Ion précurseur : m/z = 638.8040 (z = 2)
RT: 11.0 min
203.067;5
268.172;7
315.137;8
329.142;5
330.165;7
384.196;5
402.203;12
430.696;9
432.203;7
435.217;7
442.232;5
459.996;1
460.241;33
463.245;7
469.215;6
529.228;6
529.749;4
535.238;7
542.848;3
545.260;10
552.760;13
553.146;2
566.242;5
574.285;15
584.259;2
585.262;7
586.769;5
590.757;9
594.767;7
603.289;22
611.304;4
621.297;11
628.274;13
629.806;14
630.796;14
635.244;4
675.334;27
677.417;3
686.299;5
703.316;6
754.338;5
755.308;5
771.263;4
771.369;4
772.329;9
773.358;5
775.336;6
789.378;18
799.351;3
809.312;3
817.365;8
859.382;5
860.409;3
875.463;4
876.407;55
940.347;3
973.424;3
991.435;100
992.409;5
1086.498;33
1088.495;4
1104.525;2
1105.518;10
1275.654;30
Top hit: ATLDSNTNPSEK
Assignment confidence: 99%
Mods: none
Matched intensity: 59%
Bond coverage: 8 of 11
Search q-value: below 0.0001
Source protein: beta-N-acetylhexosaminidase (Fjoh_4819, A5FAE4)
Position in protein: 730-741
Measured neutral mass: 1275.593 Da
Fragment matches: internal DS (203.07), internal TLD (330.17), y4-H2O (442.23), y4 (460.24), y10^2+ (552.76), y5 (574.29), b6-H2O (584.26), b6-NH3 (585.26), y11-NH3^2+ (594.77), y11^2+ (603.29), precursor-H2O^2+ (629.81), y6 (675.33), b7-NH3 (686.30), b7 (703.32), y7-H2O (771.37), y7 (789.38), b8-H2O (799.35), b8 (817.37), y8-NH3 (859.38), y8 (876.41), y9-H2O (973.42), y9 (991.44), y10-H2O (1086.50), y10 (1104.53)

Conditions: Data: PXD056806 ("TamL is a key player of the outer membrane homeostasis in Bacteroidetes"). The material is from Flavobacterium johnsoniae. Sample conditions: medium: CYE medium. The protease used was trypsin. MS used: timsTOF Pro.